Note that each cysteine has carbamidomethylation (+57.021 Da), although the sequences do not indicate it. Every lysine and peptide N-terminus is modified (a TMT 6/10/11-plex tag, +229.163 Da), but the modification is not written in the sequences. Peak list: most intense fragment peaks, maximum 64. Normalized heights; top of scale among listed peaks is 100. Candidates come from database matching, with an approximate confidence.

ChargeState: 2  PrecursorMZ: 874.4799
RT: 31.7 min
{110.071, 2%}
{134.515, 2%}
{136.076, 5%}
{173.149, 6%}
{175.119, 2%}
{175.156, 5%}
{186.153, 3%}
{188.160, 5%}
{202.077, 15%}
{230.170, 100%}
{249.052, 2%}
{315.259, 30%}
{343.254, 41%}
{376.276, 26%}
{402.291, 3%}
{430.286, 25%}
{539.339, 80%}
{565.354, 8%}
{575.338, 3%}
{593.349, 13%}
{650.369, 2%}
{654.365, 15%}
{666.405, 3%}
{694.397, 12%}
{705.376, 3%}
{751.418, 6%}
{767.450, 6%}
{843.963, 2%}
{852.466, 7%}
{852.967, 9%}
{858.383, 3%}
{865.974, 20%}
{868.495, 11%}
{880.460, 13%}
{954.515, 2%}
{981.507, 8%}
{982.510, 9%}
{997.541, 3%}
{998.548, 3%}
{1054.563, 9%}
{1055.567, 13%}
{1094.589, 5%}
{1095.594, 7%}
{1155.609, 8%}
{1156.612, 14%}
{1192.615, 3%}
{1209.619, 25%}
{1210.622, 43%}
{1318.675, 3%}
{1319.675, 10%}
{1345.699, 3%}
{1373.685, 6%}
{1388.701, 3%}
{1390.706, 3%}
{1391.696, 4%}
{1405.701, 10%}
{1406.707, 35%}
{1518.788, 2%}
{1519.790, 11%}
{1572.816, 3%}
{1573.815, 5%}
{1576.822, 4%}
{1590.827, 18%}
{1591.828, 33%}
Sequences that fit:
1) ISYTGETLDYK | very high
Calculated mass: 1746.9446 Da
Precursor mass error: +0.4 ppm
Backbone bonds with an ion: 10 of 10
Measured neutral mass: 1746.945 Da
Cleavage: one end was not made by the enzyme
Ions assigned:
136.08: imm(Y)
230.17: intact tag
315.26: a1
343.25: b1
376.28: y1
402.29: a2
430.29: b2
539.34: y2
565.35: a3
575.34: b3-H2O
593.35: b3
654.37: y3
666.41: a4
694.40: b4
751.42: b5
767.45: y4
852.47: a6
868.50: y5
880.46: b6
981.51: b7
982.51: b7 13C
997.54: y6
998.55: y6 13C
1054.56: y7
1094.59: b8
1095.59: b8 13C
1155.61: y8
1209.62: b9
1318.68: y9
1405.70: y10

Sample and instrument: Origin (species): Chryseobacterium sp. P567. Experimental condition: strain: WX1; material: cells; time: 24 h; medium: doxycycline degradation medium. The peptides result from digestion with trypsin. Acquired on Orbitrap Exploris 480 with HCD.